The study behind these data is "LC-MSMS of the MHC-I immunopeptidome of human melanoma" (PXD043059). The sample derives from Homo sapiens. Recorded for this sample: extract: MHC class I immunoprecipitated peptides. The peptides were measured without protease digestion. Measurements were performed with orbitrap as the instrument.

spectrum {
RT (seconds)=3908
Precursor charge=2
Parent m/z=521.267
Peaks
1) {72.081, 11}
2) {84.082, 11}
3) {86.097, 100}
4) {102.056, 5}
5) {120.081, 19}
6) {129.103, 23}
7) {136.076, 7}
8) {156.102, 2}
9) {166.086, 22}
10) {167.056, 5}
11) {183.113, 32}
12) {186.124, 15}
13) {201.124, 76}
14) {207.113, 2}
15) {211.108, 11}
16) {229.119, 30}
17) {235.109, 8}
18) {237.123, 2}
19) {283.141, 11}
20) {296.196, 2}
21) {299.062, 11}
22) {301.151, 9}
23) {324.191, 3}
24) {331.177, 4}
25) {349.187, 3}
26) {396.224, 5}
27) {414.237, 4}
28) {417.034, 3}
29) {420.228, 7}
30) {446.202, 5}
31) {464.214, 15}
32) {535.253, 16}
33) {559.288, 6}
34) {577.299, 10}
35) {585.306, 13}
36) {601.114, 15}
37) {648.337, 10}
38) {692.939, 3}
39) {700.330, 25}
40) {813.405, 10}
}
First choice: EVIDGKYAF
Confidence in the match: 0.98
Molecular formula: C49H72N10O15; Protein match: Transcription initiation factor IIE subunit beta (GTF2E2, P29084); Protein's organism: Homo sapiens; Residues whose order the peaks leave open: E1-V2, G5-Y7
Peaks accounted for: immonium V at 72.081; immonium K-NH3 at 84.082; immonium L/I at 86.097; a1 at 102.056; immonium F at 120.081; immonium Y at 136.076; y1 at 166.086; internal GK at 186.124; a2 at 201.124; internal YA-CO at 207.113; b2-H2O at 211.108; b2 at 229.119; internal YA at 235.109; y2 at 237.123; internal DGK at 301.151; b3-H2O at 324.191; internal GKY at 349.187; internal IDGK at 414.237; internal DGKY at 464.214; y5 at 585.306; y6 at 700.330; y7 at 813.405